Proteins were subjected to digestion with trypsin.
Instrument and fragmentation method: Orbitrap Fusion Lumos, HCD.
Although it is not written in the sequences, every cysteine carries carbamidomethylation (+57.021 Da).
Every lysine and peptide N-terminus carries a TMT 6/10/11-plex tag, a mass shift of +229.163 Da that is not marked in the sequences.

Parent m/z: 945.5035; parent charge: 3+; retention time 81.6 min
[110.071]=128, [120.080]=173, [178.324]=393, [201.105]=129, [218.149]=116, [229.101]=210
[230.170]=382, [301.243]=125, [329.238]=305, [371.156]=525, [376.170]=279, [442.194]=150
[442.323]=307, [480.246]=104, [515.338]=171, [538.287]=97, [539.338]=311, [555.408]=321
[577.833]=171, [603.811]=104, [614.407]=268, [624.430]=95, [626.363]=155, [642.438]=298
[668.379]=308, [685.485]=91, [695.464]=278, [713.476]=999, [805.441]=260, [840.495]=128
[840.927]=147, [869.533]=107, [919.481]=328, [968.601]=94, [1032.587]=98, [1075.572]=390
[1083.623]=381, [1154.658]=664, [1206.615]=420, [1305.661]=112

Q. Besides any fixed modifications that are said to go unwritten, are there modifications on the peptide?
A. No modification to report.

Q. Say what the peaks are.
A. 539.34 y2 +KY, 668.38 y3 +E, 805.44 y4 +H, 919.48 y5 +N, 1075.57 y7 +GV, 538.29 y7++, 1206.62 y8 +M, 603.81 y8++, 840.93 y12++, 329.24 b1 +V, 442.32 b2 +I, 555.41 b3 +I, 642.44 b4 +S, 713.48 b5 +A, 968.60 b8 +PSA, 1083.62 b9 +D, 1154.66 b10 +A, 624.43 b4-H2O, 695.46 b5-H2O, 301.24 a1, 685.49 a5, 201.11 internal PM-CO, 229.10 internal PM, 371.16 internal PSAD, 376.17 internal PMF, 442.19 internal PSADA, 110.07 immonium H, 120.08 immonium F, 230.17 intact tag

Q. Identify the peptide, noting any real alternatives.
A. VIISAPSADAPMFVMGVNHEKY
Certainty: 99%

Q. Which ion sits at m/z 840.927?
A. Identity of m/z 840.927: y12++ - the last 12 residues (PMFVMGVNHEKY), charge 2+.

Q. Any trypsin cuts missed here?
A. Missed cleavages: 1; C-terminal to K21.

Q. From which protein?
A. Glyceraldehyde-3-phosphate dehydrogenase (GAPDH, P04406), residues 119 to 140.